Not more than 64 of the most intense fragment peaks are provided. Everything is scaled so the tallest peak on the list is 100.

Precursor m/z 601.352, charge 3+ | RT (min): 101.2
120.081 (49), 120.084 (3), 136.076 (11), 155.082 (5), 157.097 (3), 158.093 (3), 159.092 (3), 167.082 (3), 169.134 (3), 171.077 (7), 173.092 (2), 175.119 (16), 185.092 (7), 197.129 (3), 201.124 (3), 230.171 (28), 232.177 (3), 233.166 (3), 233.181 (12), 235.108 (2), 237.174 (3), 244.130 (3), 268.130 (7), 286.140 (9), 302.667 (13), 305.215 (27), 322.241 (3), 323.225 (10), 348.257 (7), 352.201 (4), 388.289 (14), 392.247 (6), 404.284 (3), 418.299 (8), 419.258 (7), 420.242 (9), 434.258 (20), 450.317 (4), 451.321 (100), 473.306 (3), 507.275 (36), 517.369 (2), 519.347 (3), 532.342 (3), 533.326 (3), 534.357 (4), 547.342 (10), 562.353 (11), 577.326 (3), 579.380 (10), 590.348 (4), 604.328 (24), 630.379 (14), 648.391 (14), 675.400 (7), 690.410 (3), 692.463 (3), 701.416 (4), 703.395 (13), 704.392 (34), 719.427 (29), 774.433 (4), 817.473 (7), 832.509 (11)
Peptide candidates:
* (+304.21)-SDPVATSFLQK(+304.21) isolated at M+1 (fairly high)
PTMs: a TMTpro tag on the N-terminus and a TMTpro tag on K11; Cleavages seen: 8 of 10; Neutral mass: 1801.034 Da (M+1 peak); Stretches of unproven order: T6-F8
Peak labels:
451.321 → y(1)
579.380 → y(2)
692.463 → y(3)
392.247 → b(1)
507.275 → b(2)
604.328 → b(3)
703.395 → b(4)
774.433 → b(5)
562.353 → y(2)-NH3
675.400 → a(4)
120.081 → imm(F)
305.215 → intact tag
704.392 → b(4) M+1

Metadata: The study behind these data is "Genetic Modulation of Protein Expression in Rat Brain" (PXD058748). The analysed material came from Rattus norvegicus. Sample details: material: whole brain. The protease here was trypsin. Measured on Orbitrap Fusion (HCD).